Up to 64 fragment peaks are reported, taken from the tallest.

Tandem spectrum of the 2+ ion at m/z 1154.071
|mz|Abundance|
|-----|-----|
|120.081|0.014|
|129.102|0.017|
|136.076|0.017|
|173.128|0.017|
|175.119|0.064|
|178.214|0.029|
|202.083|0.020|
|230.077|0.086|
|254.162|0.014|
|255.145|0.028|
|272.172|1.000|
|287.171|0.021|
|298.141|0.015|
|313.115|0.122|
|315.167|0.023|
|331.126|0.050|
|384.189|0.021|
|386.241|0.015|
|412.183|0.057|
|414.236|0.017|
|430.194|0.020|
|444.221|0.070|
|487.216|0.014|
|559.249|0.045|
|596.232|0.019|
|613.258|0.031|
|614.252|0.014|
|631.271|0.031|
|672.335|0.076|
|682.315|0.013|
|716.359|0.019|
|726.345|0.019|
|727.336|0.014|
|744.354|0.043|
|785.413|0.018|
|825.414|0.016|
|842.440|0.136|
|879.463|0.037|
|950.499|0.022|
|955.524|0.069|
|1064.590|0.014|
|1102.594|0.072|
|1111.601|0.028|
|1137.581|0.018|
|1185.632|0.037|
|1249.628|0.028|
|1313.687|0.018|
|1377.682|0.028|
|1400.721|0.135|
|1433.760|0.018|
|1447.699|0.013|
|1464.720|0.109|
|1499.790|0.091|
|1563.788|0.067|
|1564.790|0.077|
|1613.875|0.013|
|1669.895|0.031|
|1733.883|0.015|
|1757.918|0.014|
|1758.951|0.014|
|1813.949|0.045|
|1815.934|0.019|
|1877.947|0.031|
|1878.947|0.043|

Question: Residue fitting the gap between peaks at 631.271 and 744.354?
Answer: Observed difference: 113.083. Matching residue: leucine or isoleucine (L/I). Residue mass: 113.084.

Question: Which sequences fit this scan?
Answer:
1. NDTVGSGIVSQM[Oxidation]FLGILDGDPR, 99%

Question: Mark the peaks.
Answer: 175.119 y1; 272.172 y2; 444.221 y4; 559.249 y5; 672.335 y6; 785.413 y7; 842.440 y8; 955.524 y9; 1102.594 y10; 1249.628 y11; 1377.682 y12; 1464.720 y13; 1563.788 y14; 1733.883 y16; 1877.947 y18; 230.077 b2; 331.126 b3; 430.194 b4; 487.216 b5; 631.271 b7; 744.354 b8; 254.162 y2-H2O; 255.145 y2-NH3; 1185.632 y11-CH4SO; 1313.687 y12-CH4SO; 1400.721 y13-CH4SO; 1499.790 y14-CH4SO; 1669.895 y16-CH4SO; 1813.949 y18-CH4SO; 313.115 b3-H2O; 412.183 b4-H2O; 613.258 b7-H2O; 726.345 b8-H2O; 825.414 b9-H2O; 1447.699 b14-H2O; 202.083 a2; 716.359 a8; 315.167 int(VSQ); 120.081 immonium F; 614.252 b7-H2O isotope; 727.336 b8-H2O isotope; 1564.790 y14 isotope; 1878.947 y18 isotope

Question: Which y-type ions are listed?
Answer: y1, y2, y4, y5, y6, y7, y8, y9, y10, y11, y12, y13, y14, y16 and y18.

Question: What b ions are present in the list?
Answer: b2, b3, b4, b5, b7 and b8.

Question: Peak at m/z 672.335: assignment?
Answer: The peak at m/z 672.335 is assigned to y6, which represents the last 6 residues (LDGDPR), charge 1+.